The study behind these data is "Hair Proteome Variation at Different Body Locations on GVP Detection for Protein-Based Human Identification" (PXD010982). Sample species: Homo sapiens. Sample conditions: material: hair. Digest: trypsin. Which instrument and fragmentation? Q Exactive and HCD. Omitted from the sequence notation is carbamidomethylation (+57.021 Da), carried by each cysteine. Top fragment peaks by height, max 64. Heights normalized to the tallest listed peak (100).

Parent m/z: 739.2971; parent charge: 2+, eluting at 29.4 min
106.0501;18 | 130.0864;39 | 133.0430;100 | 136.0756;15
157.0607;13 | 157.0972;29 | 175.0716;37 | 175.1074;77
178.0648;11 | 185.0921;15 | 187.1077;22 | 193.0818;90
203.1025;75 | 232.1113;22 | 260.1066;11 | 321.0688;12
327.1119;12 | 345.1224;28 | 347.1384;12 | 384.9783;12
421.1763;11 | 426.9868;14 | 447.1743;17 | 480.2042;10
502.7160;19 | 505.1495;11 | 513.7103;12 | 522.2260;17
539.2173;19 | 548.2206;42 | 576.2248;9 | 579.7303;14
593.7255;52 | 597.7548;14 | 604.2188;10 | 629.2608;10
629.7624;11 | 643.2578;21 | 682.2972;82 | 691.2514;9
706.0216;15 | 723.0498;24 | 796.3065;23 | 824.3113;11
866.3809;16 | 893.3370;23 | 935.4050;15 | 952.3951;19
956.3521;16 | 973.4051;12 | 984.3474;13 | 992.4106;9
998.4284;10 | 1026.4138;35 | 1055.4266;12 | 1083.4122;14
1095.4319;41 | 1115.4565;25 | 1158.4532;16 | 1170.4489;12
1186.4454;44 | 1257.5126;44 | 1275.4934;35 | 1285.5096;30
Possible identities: {"TTYCRPSCCVSS": 0.98}
PTMs: only the fixed ones
Calculated monoisotopic mass: 1476.5796 Da
Backbone bonds with an ion: 8 of 11
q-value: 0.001
Precursor neutral mass: 1476.580 Da
Termini: one end was not made by the enzyme
Order not shown by the fragments: Y3-C4, P6-S7
Peaks accounted for:
106.0501: y1
133.0430: Imm-C(cam)
136.0756: Imm-Y
175.0716: y2-H2O
175.1074: a2
185.0921: b2-H2O
187.1077: internal VS
193.0818: y2
203.1025: b2
232.1113: internal CV-CO
260.1066: internal CV
321.0688: internal CC
327.1119: internal PSC-H2O
345.1224: internal PSC
347.1384: internal CVS
480.2042: internal YCR
505.1495: internal PSCC
513.7103: b8^2+
593.7255: b9^2+
604.2188: internal PSCCV
643.2578: b10^2+
682.2972: b5
691.2514: internal PSCCVS
866.3809: b7
952.3951: y8
1026.4138: b8
1158.4532: a9
1186.4454: b9
1257.5126: a10
1275.4934: y10
1285.5096: b10